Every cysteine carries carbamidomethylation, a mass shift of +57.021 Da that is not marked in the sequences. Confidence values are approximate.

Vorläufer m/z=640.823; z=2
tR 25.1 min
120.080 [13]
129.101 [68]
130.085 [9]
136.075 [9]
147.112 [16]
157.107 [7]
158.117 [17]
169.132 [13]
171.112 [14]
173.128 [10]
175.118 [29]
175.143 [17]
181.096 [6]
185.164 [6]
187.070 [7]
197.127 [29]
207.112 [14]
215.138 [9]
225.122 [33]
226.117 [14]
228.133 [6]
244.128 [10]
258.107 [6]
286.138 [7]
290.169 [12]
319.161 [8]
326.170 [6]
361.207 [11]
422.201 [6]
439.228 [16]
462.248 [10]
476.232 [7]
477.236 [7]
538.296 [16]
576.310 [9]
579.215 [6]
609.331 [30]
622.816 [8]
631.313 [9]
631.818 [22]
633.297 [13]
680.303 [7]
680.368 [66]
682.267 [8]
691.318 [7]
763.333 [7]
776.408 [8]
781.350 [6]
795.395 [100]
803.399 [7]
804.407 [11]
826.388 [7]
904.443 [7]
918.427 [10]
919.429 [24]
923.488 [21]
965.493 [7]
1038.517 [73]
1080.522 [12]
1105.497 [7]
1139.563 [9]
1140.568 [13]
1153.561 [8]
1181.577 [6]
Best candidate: [Acetyl]-VTDKDAAVYTR
Est. probability: 90%
Modifications: acetylation on the N-terminus
Bond coverage: 9 of 10
Marked peaks:
imm. Y 136.08
y1-18 157.11
int AV 171.11
y1 175.12
int DA 187.07
a2 215.14
b2-18 225.12
int DK 244.13
int DAA 258.11
y3-17 422.20
y3 439.23
y8(2+) 462.25
y4 538.30
y5 609.33
precursor-18(2+) 631.82
y6 680.37
y7 795.40
y8 923.49
y9 1038.52
y10 1139.56
y10 isotope 1140.57

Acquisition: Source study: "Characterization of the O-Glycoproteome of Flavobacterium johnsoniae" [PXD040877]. organism=Flavobacterium johnsoniae UW101. Protein cleavage by trypsin. Acquisition was done on Orbitrap Fusion Lumos.